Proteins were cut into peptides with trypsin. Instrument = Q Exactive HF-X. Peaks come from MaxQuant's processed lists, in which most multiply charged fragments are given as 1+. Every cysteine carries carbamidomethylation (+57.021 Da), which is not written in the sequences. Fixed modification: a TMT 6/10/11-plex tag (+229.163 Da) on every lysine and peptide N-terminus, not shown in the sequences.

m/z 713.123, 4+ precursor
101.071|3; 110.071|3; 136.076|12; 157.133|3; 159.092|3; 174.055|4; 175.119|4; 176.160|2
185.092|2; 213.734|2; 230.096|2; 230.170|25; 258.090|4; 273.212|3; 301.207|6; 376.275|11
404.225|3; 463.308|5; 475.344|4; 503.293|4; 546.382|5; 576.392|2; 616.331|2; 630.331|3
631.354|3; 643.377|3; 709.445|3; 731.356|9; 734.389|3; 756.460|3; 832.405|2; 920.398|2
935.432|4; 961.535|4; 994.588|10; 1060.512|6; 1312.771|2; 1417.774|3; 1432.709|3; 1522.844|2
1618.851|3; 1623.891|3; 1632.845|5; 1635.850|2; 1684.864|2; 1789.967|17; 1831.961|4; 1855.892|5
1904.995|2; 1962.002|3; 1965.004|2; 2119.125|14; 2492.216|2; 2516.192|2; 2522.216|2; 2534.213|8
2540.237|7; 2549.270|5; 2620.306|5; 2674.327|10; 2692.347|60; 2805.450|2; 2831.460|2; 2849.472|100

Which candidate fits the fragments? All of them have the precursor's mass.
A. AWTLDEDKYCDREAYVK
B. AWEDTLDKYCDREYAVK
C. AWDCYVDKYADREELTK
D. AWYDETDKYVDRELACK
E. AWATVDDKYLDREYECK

The answer is B, AWEDTLDKYCDREYAVK. Series b and y, matched ions: 12 for A, 17 for B, 3 for C, 5 for D and 3 for E.

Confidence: 99%
Ion assignments:
- 2849.472: parent
- 230.170: intact tag
- 1789.967: y10
- 2119.125: y13
- 136.076: imm(Y)
- 376.275: y1
- 994.588: y6
- 731.356: b4
- 1060.512: b7
- 301.207: b1
- 1855.892: b11
- 546.382: y3
- 2549.270: y16
- 475.344: y2
- 159.092: imm(W)
- 709.445: y4
- 273.212: a1
- 1432.709: y9
- 1417.774: b8
- 616.331: b3
- 832.405: b5
- 1904.995: y11